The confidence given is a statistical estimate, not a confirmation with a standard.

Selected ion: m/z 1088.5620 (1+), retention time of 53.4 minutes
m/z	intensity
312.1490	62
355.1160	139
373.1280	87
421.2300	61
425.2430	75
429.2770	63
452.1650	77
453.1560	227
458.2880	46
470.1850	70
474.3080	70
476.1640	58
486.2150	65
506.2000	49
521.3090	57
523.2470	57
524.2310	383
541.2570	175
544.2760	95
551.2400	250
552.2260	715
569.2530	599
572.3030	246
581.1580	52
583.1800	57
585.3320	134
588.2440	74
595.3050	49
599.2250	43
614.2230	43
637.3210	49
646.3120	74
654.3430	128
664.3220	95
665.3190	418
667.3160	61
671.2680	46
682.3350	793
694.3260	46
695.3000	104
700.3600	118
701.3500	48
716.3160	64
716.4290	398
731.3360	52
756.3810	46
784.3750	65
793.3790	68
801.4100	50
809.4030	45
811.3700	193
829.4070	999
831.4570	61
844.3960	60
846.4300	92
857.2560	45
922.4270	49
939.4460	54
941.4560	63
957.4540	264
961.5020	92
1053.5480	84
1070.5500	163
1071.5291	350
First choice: QEDPVLFQL
Confidence: confident, 99%
Other candidates: nothing close
Modified residues: none
Calculated mass: 1087.5550 Da
Mass error: -0.2 ppm
Intensity explained: 60%
Backbone bonds with an ion: 7 of 8
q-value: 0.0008
Protein's organism: Homo sapiens
Neutral mass: 1087.555 Da
Interpreted peaks: 829.4070 -> b7 | 682.3350 -> b6 | 552.2260 -> b5-NH3 | 569.2530 -> b5 | 716.4290 -> y6 | 1071.5291 -> precursor-NH3 | 957.4540 -> b8 | 551.2400 -> b5-H2O | 453.1560 -> b4-NH3 | 541.2570 -> a5 | 1070.5500 -> precursor-H2O | 585.3320 -> internal PVLFQ | 654.3430 -> a6 | 664.3220 -> b6-H2O | 373.1280 -> b3 | 425.2430 -> internal DPVL | 470.1850 -> b4 | 312.1490 -> internal DPV | 831.4570 -> y7 | 939.4460 -> b8-H2O | 801.4100 -> a7

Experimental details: The sample derives from Homo sapiens. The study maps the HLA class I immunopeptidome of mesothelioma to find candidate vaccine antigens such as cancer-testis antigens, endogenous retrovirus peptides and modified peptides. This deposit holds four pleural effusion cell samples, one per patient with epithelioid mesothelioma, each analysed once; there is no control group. Conditions of this sample: material: pleural effusion cells; clinical group: epithelioid malignant pleural mesothelioma; extract: HLA class I peptides (W6/32 immunoprecipitation). Undigested sample; no protease applied. MS instrument: Bruker Daltonics timsTOF series.